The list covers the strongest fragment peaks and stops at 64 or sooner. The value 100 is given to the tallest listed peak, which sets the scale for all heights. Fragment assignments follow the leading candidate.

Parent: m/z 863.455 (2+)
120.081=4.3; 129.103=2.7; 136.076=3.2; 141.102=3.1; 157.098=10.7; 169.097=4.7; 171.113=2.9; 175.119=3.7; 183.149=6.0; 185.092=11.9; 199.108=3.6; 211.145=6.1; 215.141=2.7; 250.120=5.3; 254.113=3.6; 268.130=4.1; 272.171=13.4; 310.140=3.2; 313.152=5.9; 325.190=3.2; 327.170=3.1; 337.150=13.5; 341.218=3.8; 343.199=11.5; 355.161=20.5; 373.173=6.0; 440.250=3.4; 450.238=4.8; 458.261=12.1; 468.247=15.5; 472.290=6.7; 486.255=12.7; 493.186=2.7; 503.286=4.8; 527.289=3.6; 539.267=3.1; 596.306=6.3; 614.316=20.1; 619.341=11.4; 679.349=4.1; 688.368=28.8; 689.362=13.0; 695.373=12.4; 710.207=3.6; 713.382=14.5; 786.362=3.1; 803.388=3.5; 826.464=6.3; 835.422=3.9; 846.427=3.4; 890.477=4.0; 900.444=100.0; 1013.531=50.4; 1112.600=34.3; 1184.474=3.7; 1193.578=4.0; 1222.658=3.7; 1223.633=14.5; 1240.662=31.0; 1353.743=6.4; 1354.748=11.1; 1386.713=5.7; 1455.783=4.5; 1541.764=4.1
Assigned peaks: 175.119 (y1), 272.171 (y2), 472.290 (y4), 688.368 (y6), 803.388 (y7), 900.444 (y8), 1013.531 (y9), 1112.600 (y10), 1240.662 (y11), 1353.743 (y12), 185.092 (b2), 373.173 (b4), 486.255 (b5), 614.316 (b6), 713.382 (b7), 826.464 (b8), 786.362 (y7-NH3), 1222.658 (y11-H2O), 1223.633 (y11-NH3), 254.113 (b3-H2O), 355.161 (b4-H2O), 468.247 (b5-H2O), 596.306 (b6-H2O), 695.373 (b7-H2O), 157.098 (a2), 458.261 (a5), 183.149 (internal LP-CO), 211.145 (internal LP), 215.141 (internal TL), 325.190 (internal TLQ-H2O), 341.218 (internal LQV), 343.199 (internal TLQ)
Leading candidate: SPSTLQVLPDSESLPR
P(correct): 99%
Mods: none
Formula: C74H124N20O27
Intensity explained: 75%
Backbone bonds with an ion: 11 of 15
Protein: Melanoma-associated antigen 10 (MAGEA10, P43363)
Position in protein: 116-131
Observed mass: 1724.895 Da
Residues the ladder does not order: S1-P2, S3-T4, S11-E12, S13-L14

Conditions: The sample material stems from Homo sapiens. Fragmentation method: HCD.